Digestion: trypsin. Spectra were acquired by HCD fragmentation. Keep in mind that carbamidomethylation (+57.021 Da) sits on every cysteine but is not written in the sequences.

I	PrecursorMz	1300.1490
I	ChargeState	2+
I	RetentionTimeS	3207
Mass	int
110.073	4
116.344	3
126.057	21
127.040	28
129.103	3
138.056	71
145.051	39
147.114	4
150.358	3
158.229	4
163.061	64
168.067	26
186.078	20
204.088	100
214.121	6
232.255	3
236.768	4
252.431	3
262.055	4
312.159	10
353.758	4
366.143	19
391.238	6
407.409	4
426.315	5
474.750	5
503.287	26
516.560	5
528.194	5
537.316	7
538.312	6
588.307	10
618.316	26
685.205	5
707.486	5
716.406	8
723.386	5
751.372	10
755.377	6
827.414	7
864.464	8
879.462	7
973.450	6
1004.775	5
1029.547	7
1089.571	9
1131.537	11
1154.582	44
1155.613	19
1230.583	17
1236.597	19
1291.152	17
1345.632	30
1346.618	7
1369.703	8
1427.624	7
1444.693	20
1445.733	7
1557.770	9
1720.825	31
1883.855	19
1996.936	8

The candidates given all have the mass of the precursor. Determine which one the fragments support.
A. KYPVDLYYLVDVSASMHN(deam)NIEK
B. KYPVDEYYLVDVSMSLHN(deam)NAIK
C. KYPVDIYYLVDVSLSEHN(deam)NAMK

KYPVDLYYLVDVSASMHN(deam)NIEK, listed as A. Matches among the b and y ions: 16 for A, 3 for B and 12 for C.

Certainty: 98%
Ions assigned:
110.073,imm H
129.103,y1-H2O
147.114,y1
312.159,internal PVD
503.287,y4
588.307,internal PVDLY
618.316,y5
716.406,b6
751.372,internal PVDLYY
755.377,y6
879.462,b7
973.450,y8
1131.537,y10
1154.582,y20++
1155.613,b9
1230.583,y11
1291.152,precursor-H2O++
1345.632,y12
1369.703,b11
1427.624,y13-NH3
1444.693,y13
1557.770,y14
1720.825,y15
1883.855,y16
1996.936,y17